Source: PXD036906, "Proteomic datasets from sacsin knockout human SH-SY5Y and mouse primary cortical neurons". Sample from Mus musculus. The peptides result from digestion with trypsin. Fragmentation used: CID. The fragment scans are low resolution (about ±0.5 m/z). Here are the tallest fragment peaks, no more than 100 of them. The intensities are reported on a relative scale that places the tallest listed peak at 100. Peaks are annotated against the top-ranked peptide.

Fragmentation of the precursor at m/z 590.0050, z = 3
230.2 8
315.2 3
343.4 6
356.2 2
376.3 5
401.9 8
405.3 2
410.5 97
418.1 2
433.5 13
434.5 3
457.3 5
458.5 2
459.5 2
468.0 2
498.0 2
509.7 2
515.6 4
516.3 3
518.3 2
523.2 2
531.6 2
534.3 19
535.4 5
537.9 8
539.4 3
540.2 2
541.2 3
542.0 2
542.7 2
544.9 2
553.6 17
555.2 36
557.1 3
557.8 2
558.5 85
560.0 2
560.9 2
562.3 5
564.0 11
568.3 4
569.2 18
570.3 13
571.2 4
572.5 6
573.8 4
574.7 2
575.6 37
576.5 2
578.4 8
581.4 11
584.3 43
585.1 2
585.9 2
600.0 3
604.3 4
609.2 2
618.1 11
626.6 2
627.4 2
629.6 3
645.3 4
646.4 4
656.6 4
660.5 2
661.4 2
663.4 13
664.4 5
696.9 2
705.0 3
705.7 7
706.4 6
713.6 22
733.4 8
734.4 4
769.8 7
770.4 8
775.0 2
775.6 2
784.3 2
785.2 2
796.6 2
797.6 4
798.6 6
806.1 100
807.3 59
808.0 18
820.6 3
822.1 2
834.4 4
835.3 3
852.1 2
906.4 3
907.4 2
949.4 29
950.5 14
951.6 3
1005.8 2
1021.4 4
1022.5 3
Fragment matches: y1 = 376.3, y2 = 433.5, y3 = 534.3, y4 = 663.4, y5++ = 410.5, y7++ = 518.3, y10++ = 713.6, b1 = 343.4, b2 = 457.3, b4 = 733.4, b5 = 834.4, b6 = 949.4, b7++ = 553.6, b8++ = 618.1, b10++ = 696.9, y3-H2O = 516.3, y4-H2O = 645.3, a1 = 315.2, prec-H2O+++ = 584.3, y2 13C = 434.5, y3 13C = 535.4, y4 13C = 664.4, b4 13C = 734.4, b6 13C = 950.5
Potential peptides:
1. [TMT6plex]-INLYTDRETGK[TMT6plex]: very high, 99%
PTMs: a TMT 6/10/11-plex tag on the N-terminus and a TMT 6/10/11-plex tag on K11
Chemical formula: C72[13C]8H132N18[15N]2O24
Explained intensity: 36%
Measured neutral mass: 1766.993 Da
Residues whose order the peaks leave open: L3-Y4